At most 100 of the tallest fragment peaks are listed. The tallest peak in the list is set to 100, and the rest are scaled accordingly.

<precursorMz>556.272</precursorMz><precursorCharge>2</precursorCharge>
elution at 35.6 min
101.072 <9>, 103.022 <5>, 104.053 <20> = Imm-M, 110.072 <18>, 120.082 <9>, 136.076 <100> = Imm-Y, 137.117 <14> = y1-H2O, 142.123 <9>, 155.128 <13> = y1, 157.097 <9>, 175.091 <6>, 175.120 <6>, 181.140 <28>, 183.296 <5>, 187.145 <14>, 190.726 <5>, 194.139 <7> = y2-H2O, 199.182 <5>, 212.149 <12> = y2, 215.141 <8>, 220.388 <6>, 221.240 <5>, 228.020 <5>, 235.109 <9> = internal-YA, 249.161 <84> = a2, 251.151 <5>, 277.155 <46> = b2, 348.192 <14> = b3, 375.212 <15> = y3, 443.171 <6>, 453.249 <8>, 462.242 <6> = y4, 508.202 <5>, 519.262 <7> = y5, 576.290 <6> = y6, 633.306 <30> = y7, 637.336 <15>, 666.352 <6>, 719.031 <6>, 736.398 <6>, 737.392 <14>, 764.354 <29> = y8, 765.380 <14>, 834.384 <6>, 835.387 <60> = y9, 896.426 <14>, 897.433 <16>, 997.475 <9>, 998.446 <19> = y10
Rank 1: IYAMGGGSYGK(+8.01), confident, 99%
Calculated mass: 1110.5259 Da
Matched intensity: 63%
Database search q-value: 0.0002
Measured neutral mass: 1110.529 Da
Residues the ladder does not order: none

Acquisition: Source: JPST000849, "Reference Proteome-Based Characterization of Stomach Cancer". Source organism: Homo sapiens. Proteins were subjected to digestion with trypsin. The fragmentation method was HCD, and the measurements were made on Q Exactive.